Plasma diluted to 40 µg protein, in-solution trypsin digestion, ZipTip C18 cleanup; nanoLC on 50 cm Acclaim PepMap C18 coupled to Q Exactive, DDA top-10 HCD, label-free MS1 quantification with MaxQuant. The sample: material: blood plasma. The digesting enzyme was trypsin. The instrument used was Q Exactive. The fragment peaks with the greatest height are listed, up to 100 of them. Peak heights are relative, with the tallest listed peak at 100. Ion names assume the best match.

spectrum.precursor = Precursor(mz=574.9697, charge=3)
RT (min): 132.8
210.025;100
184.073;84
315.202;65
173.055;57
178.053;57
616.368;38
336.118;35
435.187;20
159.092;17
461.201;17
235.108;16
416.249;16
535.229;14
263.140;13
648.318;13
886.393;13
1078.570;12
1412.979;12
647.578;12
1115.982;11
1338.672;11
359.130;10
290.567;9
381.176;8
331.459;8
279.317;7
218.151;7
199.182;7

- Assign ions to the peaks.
  315.20 (y3+); 173.06 (b1+); 616.37 (y6+); 336.12 (b2+); 435.19 (b3+); 461.20 (internal-PSFE); 416.25 (y4+); 1078.57 (y10+); 218.15 (y2+)

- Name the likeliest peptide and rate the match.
  (carb)-EYVLPSFEVSLTPAK
Confidence: 0.90

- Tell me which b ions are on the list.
  b1, b2 and b3.

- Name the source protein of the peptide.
  Complement C3 (LOC106595495, A0A1S3QRL5), residues 241 to 255; it is shared, with other genes numbering 2.